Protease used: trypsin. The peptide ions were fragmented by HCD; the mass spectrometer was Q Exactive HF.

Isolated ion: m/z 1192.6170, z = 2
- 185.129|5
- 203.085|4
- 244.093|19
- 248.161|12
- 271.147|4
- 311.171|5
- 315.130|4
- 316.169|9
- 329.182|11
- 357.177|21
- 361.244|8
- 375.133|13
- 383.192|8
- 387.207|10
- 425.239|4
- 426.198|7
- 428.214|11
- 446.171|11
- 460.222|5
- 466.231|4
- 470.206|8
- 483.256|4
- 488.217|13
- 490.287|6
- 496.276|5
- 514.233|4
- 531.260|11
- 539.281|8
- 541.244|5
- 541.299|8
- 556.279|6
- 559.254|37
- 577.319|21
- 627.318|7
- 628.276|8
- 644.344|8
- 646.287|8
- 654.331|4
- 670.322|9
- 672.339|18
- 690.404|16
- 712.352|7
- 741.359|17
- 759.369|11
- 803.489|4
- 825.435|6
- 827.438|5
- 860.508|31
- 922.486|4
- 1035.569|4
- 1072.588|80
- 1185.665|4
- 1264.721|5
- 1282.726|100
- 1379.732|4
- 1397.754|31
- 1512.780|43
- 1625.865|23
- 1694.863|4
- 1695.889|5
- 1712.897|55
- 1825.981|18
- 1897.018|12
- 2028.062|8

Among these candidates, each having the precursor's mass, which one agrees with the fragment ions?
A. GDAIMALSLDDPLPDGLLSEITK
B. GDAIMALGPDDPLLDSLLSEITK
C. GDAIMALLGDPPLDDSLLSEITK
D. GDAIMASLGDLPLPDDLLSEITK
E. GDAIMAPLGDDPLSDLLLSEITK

Answer: A

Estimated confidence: 0.99
What each peak is:
185.129 → internal AI
203.085 → internal MA
244.093 → b3
248.161 → y2
316.169 → internal AIM
329.182 → a4
357.177 → b4
361.244 → y3
383.192 → internal LPDG
387.207 → internal AIMA
460.222 → a5
470.206 → b5-H2O
488.217 → b5
490.287 → y4
496.276 → internal PDGLL
531.260 → a6
541.244 → b6-H2O
559.254 → b6
577.319 → y5
644.344 → a7
654.331 → b7-H2O
672.339 → b7
690.404 → y6
741.359 → b8-H2O
759.369 → b8
803.489 → y7
860.508 → y8
1072.588 → y10
1185.665 → y11
1264.721 → y12-H2O
1282.726 → y12
1379.732 → y13-H2O
1397.754 → y13
1512.780 → y14
1625.865 → y15
1712.897 → y16
1825.981 → y17
1897.018 → y18
2028.062 → y19